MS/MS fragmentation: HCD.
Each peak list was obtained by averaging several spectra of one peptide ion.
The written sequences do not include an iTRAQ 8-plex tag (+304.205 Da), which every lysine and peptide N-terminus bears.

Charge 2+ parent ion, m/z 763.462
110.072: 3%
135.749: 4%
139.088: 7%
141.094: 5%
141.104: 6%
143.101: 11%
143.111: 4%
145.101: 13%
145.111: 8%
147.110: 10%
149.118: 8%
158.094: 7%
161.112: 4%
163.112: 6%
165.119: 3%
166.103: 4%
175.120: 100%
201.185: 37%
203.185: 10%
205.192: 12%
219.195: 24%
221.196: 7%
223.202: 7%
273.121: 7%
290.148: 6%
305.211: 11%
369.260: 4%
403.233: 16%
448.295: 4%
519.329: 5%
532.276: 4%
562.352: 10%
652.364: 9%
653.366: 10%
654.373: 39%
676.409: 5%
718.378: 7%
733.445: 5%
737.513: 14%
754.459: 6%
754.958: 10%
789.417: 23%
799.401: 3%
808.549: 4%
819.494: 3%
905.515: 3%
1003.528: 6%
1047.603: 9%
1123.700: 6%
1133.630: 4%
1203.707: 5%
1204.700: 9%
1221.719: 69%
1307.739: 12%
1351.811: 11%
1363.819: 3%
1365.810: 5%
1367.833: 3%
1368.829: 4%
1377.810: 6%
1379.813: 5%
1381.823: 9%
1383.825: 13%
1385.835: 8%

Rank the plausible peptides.
KASVEIDR
Probability: 0.99

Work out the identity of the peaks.
mz,ion
158.094,y(1)-17
175.120,y(1)
273.121,y(2)-17
290.148,y(2)
305.211,whole tag
403.233,y(3)
532.276,y(4)
562.352,b(5)^2
676.409,b(7)^2
718.378,y(6)
737.513,b(1)
754.459,precursor-18^2
754.958,precursor-17^2
789.417,y(7)
808.549,b(2)
1123.700,b(5)
1351.811,b(7)

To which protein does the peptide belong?
Large ribosomal subunit protein bL20 (rplT, P0A7L3), residues 85 to 92.

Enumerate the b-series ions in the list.
b1, b2, b5 and b7.

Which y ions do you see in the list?
y1, y2, y3, y4, y6 and y7.

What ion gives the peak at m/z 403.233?
The ion at m/z 403.233 is y(3), corresponding to the last 3 residues (IDR), charge 1+.